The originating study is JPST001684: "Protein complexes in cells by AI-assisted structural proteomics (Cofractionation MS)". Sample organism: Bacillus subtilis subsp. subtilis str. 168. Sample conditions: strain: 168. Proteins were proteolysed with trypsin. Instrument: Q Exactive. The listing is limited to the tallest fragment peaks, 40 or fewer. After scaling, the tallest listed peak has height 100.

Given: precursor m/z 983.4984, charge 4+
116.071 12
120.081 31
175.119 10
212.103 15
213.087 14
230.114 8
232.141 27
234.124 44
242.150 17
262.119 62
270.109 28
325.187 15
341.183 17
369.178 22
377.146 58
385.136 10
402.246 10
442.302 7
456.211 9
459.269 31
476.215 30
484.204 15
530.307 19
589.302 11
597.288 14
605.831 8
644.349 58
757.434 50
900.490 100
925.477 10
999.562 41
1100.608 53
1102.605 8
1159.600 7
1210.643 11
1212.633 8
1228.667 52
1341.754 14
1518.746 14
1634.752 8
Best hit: NFDVLDEETGLADRGTFIIDPDGVIQTVE[+14.0157]INAGGIGR
Reliability: 0.40
Identified fragments: [(120.08, "imm. F"), (175.12, "y1"), (212.10, "internal QT-H2O"), (213.09, "internal DP"), (230.11, "internal QT"), (232.14, "y2"), (234.12, "a2"), (242.15, "internal IQ"), (262.12, "b2"), (270.11, "internal PDG"), (369.18, "internal PDGV"), (377.15, "b3"), (385.14, "internal DPDG"), (402.25, "y4"), (459.27, "y5"), (476.22, "b4"), (530.31, "y6"), (589.30, "b5"), (605.83, "y12-H2O²⁺"), (644.35, "y7"), (757.43, "y8"), (900.49, "y9"), (999.56, "y10"), (1100.61, "y11"), (1228.67, "y12"), (1341.75, "y13")]